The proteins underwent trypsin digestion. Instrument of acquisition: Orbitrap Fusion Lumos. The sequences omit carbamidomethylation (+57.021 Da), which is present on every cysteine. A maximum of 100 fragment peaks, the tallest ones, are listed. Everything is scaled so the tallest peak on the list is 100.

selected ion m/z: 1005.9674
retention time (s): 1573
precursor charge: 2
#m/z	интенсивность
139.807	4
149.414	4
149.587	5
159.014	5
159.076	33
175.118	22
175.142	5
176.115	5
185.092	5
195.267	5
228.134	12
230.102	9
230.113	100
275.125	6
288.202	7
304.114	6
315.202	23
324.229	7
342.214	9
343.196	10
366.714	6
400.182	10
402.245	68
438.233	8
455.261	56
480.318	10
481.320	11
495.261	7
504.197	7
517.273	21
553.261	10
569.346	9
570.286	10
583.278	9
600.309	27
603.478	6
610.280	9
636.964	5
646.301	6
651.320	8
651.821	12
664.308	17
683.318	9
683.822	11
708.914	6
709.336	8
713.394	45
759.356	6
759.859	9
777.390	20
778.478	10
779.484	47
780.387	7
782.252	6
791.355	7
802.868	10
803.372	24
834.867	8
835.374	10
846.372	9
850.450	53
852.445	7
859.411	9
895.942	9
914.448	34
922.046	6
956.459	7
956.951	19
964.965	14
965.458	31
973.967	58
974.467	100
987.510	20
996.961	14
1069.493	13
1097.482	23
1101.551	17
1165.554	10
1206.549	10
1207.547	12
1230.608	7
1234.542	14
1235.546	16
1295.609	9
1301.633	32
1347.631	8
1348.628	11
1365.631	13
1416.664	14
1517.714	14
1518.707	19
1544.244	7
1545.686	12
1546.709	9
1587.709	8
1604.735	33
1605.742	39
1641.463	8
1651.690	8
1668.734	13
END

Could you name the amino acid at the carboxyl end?
R, that is, arginine.

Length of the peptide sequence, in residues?
Residues: 18.

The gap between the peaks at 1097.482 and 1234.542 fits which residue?
Observed difference: 137.060. Matching residue: histidine (H). Residue mass: 137.059.

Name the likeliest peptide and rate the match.
TGAISTDAENHHLM[Oxidation]DNLR (confident)

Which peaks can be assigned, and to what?
- 159.076: b2
- 175.118: y1
- 230.113: b3
- 288.202: y2
- 304.114: int STD
- 315.202: a4
- 343.196: b4
- 402.245: y3
- 517.273: y4
- 583.278: y9^2+
- 600.309: y5-CH4SO
- 646.301: b7
- 651.320: y11-CH4SO^2+
- 664.308: y5
- 683.318: y11^2+
- 683.822: y11^2+ isotope
- 713.394: y6-CH4SO
- 759.356: y13-CH4SO^2+
- 759.859: y13-CH4SO^2+ isotope
- 777.390: y6
- 791.355: y13^2+
- 802.868: y14-CH4SO^2+
- 834.867: y14^2+
- 835.374: y14^2+ isotope
- 850.450: y7-CH4SO
- 914.448: y7
- 973.967: parent-CH4SO^2+
- 974.467: parent-CH4SO^2+ isotope
- 987.510: y8-CH4SO
- 996.961: parent-H2O^2+
- 1069.493: a11
- 1097.482: b11
- 1101.551: y9-CH4SO
- 1165.554: y9
- 1206.549: a12
- 1207.547: a12 isotope
- 1234.542: b12
- 1235.546: b12 isotope
- 1301.633: y11-CH4SO
- 1347.631: b13
- 1348.628: b13 isotope
- 1365.631: y11
- 1416.664: y12-CH4SO
- 1517.714: y13-CH4SO
- 1518.707: y13-CH4SO isotope
- 1545.686: b15-CH4SO
- 1604.735: y14-CH4SO
- 1605.742: y14-CH4SO isotope
- 1668.734: y14